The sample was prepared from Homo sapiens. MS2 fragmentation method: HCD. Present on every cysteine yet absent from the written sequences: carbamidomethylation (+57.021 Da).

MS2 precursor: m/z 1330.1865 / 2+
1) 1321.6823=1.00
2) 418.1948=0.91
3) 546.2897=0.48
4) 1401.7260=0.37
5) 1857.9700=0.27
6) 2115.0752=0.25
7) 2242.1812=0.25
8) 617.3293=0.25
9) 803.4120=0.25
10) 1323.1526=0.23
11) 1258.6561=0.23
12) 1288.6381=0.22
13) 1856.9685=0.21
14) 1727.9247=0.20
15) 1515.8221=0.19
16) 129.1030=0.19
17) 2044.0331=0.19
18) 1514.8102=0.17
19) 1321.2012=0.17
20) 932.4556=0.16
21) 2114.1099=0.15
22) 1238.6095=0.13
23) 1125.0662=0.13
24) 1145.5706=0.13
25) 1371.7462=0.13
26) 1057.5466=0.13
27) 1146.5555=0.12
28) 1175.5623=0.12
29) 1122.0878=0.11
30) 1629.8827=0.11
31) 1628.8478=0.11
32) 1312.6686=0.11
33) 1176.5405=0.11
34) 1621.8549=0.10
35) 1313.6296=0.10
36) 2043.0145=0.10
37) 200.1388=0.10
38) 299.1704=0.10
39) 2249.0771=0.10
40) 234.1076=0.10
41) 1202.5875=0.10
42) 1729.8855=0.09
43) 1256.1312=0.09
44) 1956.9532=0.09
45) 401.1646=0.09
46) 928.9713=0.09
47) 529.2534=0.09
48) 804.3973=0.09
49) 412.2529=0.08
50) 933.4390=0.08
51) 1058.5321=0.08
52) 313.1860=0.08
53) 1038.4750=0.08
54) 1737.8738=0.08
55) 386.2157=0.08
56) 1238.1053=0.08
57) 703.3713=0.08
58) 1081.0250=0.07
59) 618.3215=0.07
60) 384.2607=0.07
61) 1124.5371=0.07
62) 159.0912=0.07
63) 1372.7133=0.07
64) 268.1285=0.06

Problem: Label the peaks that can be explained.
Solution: y2 +TN = 234.11 | y4 +PS = 418.19 | y5 +K = 546.29 | y6 +A = 617.33 | y7 +W = 803.41 | y8 +E = 932.46 | y10 +NV = 1145.57 | y11 +L = 1258.66 | y12 +I = 1371.75 | y14 +HL = 1621.85 | y17 +GYD = 1956.95 | y19++ +GF = 1081.03 | y20++ +S = 1124.54 | y22++ +GV = 1202.59 | y23++ +A = 1238.11 | b4 = 313.19 | b5 +V = 412.25 | b8 +SGF = 703.37 | b11 +GYD = 1038.48 | b12 +H = 1175.56 | b13 +L = 1288.64 | b14 +I = 1401.73 | b15 +L = 1514.81 | b16 +N = 1628.85 | b17 +V = 1727.92 | b18 +E = 1856.97 | b18++ = 928.97 | b19 +W = 2043.01 | b20 +A = 2114.11 | b20++ = 1057.55 | b21 +K = 2242.18 | y4-NH3 = 401.16 | y5-NH3 = 529.25 | a5 = 384.26 | precursor-NH3++ = 1321.68 | AK internal = 200.14 | immonium W = 159.09 | y23++ isotope = 1238.61 | b15 isotope = 1515.82 | b18 isotope = 1857.97 | b19 isotope = 2044.03

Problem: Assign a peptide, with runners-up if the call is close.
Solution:
- AIAGVSGFGYDHLILNVEWAKPSTN - confident, 99%

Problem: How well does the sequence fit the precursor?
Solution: Expected m/z 1330.1794; deviation +5.4 ppm.